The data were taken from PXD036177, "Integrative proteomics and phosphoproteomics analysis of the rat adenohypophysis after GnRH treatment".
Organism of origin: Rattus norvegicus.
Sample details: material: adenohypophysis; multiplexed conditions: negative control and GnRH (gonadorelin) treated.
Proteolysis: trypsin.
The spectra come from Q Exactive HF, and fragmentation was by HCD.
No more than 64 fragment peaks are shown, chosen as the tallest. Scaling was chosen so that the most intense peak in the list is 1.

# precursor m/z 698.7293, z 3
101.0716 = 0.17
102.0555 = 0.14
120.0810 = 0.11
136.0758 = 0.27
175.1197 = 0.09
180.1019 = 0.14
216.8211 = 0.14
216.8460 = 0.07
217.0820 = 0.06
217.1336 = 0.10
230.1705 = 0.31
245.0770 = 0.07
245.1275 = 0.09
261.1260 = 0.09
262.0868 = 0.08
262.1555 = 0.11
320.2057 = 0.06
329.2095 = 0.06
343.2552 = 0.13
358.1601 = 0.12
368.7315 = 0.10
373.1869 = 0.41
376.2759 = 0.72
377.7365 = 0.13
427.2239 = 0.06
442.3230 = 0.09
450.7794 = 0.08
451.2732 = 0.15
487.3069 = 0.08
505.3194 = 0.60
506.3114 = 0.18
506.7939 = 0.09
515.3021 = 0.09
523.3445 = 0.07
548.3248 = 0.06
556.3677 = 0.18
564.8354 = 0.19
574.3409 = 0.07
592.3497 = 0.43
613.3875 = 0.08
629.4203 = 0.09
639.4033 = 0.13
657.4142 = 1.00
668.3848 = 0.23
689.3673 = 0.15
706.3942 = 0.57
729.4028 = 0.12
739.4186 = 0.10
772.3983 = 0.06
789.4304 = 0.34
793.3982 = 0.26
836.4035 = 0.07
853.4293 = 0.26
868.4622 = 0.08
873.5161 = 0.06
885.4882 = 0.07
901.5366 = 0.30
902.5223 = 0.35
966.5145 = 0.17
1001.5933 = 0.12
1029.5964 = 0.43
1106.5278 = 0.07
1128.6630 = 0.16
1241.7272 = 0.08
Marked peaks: 376.2759 y1 +K[TMT6plex], 505.3194 y2 +E, 592.3497 y3 +S, 706.3942 y4 +N, 853.4293 y5 +M[Oxidation], 966.5145 y6 +L, 343.2552 b1 +[TMT6plex]-I, 442.3230 b2 +V, 556.3677 b3 +N, 657.4142 b4 +T, 901.5366 b6 +PF, 1029.5964 b7 +Q, 1128.6630 b8 +V, 487.3069 y2-H2O, 574.3409 y3-H2O, 689.3673 y4-NH3, 789.4304 y5-CH4SO, 836.4035 y5-NH3, 639.4033 b4-H2O, 629.4203 a4, 1001.5933 a7, 217.0820 internal SE, 217.1336 internal PF-CO, 245.1275 internal PF, 261.1260 internal LM[Oxidation], 262.0868 internal M[Oxidation]N, 373.1869 internal PFQ, 101.0716 imm. Q, 102.0555 imm. E, 120.0810 imm. F, 230.1705 whole tag
Possible sequences:
- [TMT6plex]-IVNTPFQVLM[Oxidation]NSEK[TMT6plex] (prob. 0.99)
PTMs: a TMT 6/10/11-plex tag on the N-terminus, oxidation on M10 and a TMT 6/10/11-plex tag on K14; Molecular formula: C88[13C]8H158N20[15N]2O27S; Bonds covered: 12 of 13; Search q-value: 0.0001; Protein match: Transmembrane 9 superfamily member 4 (Tm9sf4, Q4KLL4)